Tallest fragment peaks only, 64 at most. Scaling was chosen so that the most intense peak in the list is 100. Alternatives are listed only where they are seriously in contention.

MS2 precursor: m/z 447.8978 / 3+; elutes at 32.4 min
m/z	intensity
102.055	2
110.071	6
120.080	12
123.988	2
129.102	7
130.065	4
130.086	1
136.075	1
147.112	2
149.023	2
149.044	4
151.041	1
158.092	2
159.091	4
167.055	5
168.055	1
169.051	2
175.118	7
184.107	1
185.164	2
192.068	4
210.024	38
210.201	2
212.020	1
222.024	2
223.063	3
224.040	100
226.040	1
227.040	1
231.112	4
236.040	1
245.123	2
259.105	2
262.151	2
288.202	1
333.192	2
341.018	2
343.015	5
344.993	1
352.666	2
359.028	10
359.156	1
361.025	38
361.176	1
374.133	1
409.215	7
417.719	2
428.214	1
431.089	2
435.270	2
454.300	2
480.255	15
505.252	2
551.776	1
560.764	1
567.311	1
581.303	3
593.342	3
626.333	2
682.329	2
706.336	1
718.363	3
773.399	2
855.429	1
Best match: KDDKDFLAFSR
P(correct): 99%
PTMs: none
Calculated mass: 1340.6725 Da
Precursor mass error: -0.7 ppm
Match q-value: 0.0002
Annotation: 175.118 y1 | 262.151 y2 | 409.215 y3 | 480.255 y4 | 593.342 y5 | 855.429 y7 | 428.214 y7++ | 359.156 b3 | 158.092 y1-NH3 | 245.123 y2-NH3 | 120.080 imm. F

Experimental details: The proteins had been digested by trypsin. Which instrument? Q Exactive HF.